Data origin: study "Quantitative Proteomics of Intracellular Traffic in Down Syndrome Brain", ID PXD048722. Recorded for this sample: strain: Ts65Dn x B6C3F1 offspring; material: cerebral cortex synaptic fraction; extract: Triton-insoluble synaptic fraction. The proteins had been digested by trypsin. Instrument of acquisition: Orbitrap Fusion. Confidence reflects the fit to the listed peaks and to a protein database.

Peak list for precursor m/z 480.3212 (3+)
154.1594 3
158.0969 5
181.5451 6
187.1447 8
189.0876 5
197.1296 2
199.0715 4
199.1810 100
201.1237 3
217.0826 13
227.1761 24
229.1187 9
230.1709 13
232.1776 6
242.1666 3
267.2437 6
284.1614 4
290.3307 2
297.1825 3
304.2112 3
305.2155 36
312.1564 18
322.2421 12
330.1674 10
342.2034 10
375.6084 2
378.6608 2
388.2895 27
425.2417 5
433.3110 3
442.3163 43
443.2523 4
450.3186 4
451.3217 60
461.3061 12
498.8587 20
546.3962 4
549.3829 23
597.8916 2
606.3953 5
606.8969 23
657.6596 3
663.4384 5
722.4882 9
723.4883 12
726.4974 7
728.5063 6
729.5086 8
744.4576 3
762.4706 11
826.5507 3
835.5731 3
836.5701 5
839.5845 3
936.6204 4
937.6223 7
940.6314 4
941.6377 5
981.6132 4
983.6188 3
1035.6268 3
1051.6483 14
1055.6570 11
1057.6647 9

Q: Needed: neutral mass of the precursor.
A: 1437.942 Da, i.e. (m/z − 1.00728) × 3.

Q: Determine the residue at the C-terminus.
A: That is lysine (K).

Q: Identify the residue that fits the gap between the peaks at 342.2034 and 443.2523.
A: Gap: 101.0489 | Match: threonine (T) | Residue mass: 101.0477

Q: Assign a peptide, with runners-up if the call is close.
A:
  LLDTLK(+304.21)K(+304.21) (99%)

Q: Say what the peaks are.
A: int DT-CO (189.0876), int DT-H2O (199.0715), a2 (199.1810), int LD-CO (201.1237), int DT (217.0826), b2 (227.1761), int LD (229.1187), cleaved tag (305.2155), int LDT-H2O (312.1564), int LDT (330.1674), b3 (342.2034), b4-H2O (425.2417), y1-H2O (433.3110), y2++ (442.3163), b4 (443.2523), y1 (451.3217), y3++ (498.8587), int LK(+304.21) (546.3962), y4++ (549.3829), y5-H2O++ (597.8916), y5++ (606.8969), y6++ (663.4384), int DTLK(+304.21) (762.4706)

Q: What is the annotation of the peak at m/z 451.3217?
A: m/z 451.3217 represents y1, namely the last residue (K), charge 1+.

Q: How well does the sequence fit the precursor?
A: The calculated value is m/z 480.3211, and the resulting error is +0.1 ppm.

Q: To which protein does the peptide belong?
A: Syntaxin-binding protein 1 (Stxbp1, O08599), residues 578 to 584.

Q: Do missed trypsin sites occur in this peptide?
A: 1 missed: after K6.